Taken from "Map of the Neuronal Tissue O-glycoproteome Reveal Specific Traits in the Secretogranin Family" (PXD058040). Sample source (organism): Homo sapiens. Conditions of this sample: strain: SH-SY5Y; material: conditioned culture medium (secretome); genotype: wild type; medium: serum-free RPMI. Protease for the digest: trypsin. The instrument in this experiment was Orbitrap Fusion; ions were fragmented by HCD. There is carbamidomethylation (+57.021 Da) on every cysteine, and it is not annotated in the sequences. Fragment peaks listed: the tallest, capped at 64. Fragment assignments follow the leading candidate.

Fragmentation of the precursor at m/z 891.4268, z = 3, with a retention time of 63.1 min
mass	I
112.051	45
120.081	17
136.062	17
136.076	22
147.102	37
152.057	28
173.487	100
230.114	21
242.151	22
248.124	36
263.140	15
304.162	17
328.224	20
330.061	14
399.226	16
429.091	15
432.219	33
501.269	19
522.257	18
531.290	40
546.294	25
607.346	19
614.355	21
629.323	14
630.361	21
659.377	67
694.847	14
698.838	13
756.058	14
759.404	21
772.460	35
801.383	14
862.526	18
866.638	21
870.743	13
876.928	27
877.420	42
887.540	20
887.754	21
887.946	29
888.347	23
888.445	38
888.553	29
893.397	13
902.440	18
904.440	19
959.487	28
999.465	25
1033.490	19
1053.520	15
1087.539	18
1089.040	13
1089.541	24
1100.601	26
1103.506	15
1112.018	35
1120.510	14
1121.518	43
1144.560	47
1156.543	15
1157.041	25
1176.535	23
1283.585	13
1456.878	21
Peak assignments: 248.124 y2, 522.257 b5, 1033.490 b10, 1120.510 b11, 1283.585 b12, 230.114 y2-H2O, 902.440 y8-H2O, 136.076 immonium Y
Peptide candidates: {"YGTISPEEGVSYLENLDEMIALQT": "60%"}